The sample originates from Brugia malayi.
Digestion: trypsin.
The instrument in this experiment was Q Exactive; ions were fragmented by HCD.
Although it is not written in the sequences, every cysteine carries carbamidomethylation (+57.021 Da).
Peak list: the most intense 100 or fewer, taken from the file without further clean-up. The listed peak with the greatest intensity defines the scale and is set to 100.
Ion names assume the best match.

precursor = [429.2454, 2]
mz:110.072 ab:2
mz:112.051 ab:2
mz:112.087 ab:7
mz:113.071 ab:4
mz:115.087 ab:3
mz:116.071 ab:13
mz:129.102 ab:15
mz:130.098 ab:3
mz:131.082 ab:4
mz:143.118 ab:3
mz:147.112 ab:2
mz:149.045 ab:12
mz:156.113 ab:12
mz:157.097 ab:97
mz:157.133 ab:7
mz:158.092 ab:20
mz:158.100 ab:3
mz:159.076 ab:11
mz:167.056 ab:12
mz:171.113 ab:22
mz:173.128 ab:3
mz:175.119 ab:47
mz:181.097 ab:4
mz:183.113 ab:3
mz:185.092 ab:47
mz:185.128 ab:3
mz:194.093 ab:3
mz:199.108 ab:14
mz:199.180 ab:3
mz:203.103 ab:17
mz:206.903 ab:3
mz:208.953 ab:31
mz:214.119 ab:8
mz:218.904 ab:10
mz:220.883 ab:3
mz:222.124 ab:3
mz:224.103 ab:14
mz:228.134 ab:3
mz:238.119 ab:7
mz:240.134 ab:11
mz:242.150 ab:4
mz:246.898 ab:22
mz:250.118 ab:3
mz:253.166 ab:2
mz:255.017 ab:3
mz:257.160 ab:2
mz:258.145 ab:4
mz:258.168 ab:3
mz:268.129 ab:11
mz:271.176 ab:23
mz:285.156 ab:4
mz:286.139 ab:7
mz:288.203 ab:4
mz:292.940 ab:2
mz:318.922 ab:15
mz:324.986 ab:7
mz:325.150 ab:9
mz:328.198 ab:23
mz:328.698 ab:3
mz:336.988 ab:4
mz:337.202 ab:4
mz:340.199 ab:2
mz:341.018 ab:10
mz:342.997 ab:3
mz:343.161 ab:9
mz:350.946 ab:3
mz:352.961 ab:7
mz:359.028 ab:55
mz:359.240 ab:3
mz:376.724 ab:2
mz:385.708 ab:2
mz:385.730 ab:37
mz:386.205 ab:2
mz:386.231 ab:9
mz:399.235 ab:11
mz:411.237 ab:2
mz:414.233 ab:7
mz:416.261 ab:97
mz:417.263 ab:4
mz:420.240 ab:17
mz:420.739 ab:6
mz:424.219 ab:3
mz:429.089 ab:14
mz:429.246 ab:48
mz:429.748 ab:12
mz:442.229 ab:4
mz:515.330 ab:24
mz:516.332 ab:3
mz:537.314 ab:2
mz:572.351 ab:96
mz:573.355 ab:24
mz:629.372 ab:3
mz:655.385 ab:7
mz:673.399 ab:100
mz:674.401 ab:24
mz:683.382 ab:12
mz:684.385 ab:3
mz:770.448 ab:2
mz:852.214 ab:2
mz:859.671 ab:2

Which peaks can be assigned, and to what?
- imm(R-17), 112.087
- int TG-28, 131.082
- a2, 157.097
- int AL-28, 157.133
- y1-17, 158.092
- a2 iso1, 158.100
- int TG, 159.076
- int PT-28, 171.113
- y1, 175.119
- int PT-18, 181.097
- b2, 185.092
- int AL, 185.128
- int PT, 199.108
- int GVG, 214.119
- int VGA, 228.134
- int GAL, 242.150
- a3, 258.145
- y5(2+), 258.168
- b3-18, 268.129
- y2-17, 271.176
- int GVGA, 285.156
- b3, 286.139
- y2, 288.203
- b4-18, 325.150
- y7-18(2+), 328.198
- y7-18(2+) iso1, 328.698
- y7(2+), 337.202
- b4, 343.161
- y3, 359.240
- y8-18(2+), 376.724
- y8(2+), 385.730
- y8(2+) iso1, 386.231
- y4-17, 399.235
- a5, 414.233
- y4, 416.261
- y4 iso1, 417.263
- precursor-18(2+), 420.240
- precursor-18(2+) iso1, 420.739
- b5-18, 424.219
- precursor(2+), 429.246
- precursor(2+) iso1, 429.748
- b5, 442.229
- y5, 515.330
- y5 iso1, 516.332
- y6, 572.351
- y6 iso1, 573.355
- y7-18, 655.385
- y7, 673.399
- y7 iso1, 674.401
- y8, 770.448

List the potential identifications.
SPTGVGALR, almost certain, 99%